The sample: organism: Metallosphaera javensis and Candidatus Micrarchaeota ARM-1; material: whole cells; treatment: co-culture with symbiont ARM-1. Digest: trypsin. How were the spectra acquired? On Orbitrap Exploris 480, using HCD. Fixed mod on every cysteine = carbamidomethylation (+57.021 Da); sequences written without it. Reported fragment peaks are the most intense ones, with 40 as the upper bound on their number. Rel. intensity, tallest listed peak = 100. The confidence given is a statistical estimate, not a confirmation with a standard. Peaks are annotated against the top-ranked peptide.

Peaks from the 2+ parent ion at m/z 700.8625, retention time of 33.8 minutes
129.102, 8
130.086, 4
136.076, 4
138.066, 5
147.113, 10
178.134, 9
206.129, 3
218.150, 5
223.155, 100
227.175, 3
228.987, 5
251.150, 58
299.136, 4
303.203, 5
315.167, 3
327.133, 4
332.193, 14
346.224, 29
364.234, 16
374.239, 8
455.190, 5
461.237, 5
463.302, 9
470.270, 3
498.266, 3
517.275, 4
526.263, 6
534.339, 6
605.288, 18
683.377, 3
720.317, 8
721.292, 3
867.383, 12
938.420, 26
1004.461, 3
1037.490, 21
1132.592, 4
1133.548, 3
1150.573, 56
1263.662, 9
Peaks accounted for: y1 +K (147.113) | y2 +A (218.150) | y3 +N (332.193) | y4 +E (461.237) | y6 +GS (605.288) | y7 +D (720.317) | y8 +F (867.383) | y9 +A (938.420) | y10 +V (1037.490) | y11 +L (1150.573) | y12 +I (1263.662) | b2 +HI (251.150) | b3 +L (364.234) | b4 +V (463.302) | b5 +A (534.339) | y1-H2O (129.102) | y1-NH3 (130.086) | y3-NH3 (315.167) | y11-NH3 (1133.548) | b3-H2O (346.224) | b10-H2O 2+ (526.263) | a2 (223.155) | internal IL (227.175)
Putative IDs:
1. HILVAFDGSENAK | 0.99
Formula: C62H97N17O20; Mass error: +0.6 ppm; Explained intensity: 85%; Backbone bonds with an ion: 11 of 12; Precursor neutral mass: 1399.710 Da; Stretches of unproven order: G8-S9